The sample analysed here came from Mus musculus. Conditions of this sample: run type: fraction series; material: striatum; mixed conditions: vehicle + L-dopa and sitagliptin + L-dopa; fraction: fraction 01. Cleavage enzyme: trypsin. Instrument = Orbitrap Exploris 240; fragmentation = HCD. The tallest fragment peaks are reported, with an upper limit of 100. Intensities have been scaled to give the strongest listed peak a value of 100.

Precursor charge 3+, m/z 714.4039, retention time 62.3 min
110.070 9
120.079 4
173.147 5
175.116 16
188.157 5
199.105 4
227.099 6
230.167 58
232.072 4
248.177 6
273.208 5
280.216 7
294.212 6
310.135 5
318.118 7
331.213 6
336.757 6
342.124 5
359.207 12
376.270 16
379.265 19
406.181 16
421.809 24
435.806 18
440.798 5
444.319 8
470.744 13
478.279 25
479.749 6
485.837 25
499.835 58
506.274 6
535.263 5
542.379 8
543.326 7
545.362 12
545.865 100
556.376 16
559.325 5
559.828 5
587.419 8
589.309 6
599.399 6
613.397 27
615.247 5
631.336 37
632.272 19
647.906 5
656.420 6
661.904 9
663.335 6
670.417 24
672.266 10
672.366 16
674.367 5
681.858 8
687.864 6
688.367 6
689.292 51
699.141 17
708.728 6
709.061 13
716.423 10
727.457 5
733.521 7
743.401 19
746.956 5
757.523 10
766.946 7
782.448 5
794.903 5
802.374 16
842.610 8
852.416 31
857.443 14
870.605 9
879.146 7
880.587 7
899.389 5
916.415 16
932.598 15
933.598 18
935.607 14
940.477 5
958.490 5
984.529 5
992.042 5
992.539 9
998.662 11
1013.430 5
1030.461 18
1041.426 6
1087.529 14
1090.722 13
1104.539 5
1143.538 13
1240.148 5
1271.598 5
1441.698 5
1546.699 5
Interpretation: [TMT6plex]-K[TMT6plex]LGLQLNNLGPEAC[Carbamidomethyl]R
Posterior probability: 0.99
Alternative assignments: none in contention
Molecular formula: C87[13C]8H163N25[15N]2O26S | Monoisotopic mass: 2140.2192 Da | Precursor mass error: -13.7 ppm | Cleavages seen: 12 of 14 | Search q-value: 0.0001 | Taxon: Mus musculus | Observed mass: 2140.190 Da
Peaks accounted for:
ion	m/z
y1	175.116
y3	406.181
y5	632.272
y6	689.292
y7	802.374
y8	916.415
y9	1030.461
y10	1143.538
y11	1271.598
y13	1441.698
b1	587.419
b1++	294.212
b3	757.523
b3++	379.265
b4	870.605
b4++	435.806
b5	998.662
b5++	499.835
b6++	556.376
b7++	613.397
b8++	670.417
y2-NH3	318.118
y5-NH3	615.247
y6-NH3	672.266
y8-NH3	899.389
y9-NH3	1013.430
b8-NH3++	661.904
b10-NH3++	746.956
a4	842.610
parent-NH3+++	708.728
tag ion	230.167
parent-NH3+++ iso1	709.061